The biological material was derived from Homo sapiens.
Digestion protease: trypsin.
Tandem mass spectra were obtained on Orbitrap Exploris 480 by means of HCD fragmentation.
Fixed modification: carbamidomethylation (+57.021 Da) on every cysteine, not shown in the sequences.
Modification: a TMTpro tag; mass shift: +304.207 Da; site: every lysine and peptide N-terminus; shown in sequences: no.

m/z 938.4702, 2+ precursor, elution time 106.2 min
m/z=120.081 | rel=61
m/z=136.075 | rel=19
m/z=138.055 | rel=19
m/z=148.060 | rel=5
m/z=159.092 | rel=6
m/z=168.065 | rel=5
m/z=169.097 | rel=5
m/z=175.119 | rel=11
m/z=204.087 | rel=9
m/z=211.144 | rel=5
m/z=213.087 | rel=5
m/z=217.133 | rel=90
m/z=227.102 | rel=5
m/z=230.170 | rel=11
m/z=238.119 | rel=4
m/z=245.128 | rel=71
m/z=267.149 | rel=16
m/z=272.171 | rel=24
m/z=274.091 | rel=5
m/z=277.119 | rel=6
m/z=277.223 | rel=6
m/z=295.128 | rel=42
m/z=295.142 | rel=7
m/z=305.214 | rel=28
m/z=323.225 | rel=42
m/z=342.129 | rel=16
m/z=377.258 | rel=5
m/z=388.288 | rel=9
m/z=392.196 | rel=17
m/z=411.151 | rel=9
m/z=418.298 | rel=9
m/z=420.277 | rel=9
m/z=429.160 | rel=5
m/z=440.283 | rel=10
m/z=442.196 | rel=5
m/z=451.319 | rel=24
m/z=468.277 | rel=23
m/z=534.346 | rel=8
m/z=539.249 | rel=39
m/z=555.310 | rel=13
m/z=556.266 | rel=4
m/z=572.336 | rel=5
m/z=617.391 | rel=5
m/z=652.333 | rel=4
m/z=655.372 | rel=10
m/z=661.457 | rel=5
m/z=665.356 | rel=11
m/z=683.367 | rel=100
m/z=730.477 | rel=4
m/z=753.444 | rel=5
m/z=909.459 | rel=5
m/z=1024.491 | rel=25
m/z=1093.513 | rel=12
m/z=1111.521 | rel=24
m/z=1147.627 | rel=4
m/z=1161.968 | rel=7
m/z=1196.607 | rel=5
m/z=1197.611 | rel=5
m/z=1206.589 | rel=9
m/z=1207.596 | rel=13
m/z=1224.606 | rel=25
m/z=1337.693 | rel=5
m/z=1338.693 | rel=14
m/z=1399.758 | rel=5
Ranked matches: {"YSQPEDSLIPFFE": 0.99}
PTMs: only the fixed ones
Mass error: -0.2 ppm
Matched intensity: 72%
Taxon: Homo sapiens
Specificity: one end was not made by the enzyme
Residues whose order the peaks leave open: P4-E5
Labelled peaks: 683.367 is b3, 217.133 is internal PF-CO, 245.128 is internal PF, 120.081 is imm(F), 295.128 is y2, 539.249 is y4, 305.214 is tag ion, 1224.606 is b8, 1024.491 is b6, 1111.521 is b7, 468.277 is b1, 136.075 is imm(Y), 392.196 is internal PFF, 267.149 is internal FF-CO, 342.129 is internal PED, 555.310 is b2, 1207.596 is b8-H2O M+1, 1093.513 is b7-H2O, 665.356 is b3-H2O, 655.372 is a3, 440.283 is a1, 1206.589 is b8-H2O, 295.142 is internal FF, 277.119 is y2-H2O, 1337.693 is b9, 442.196 is y3, 1197.611 is a8 M+1, 227.102 is internal PE, 909.459 is b5, 1196.607 is a8, 148.060 is y1, 211.144 is internal IP, 429.160 is internal PEDS, 652.333 is y5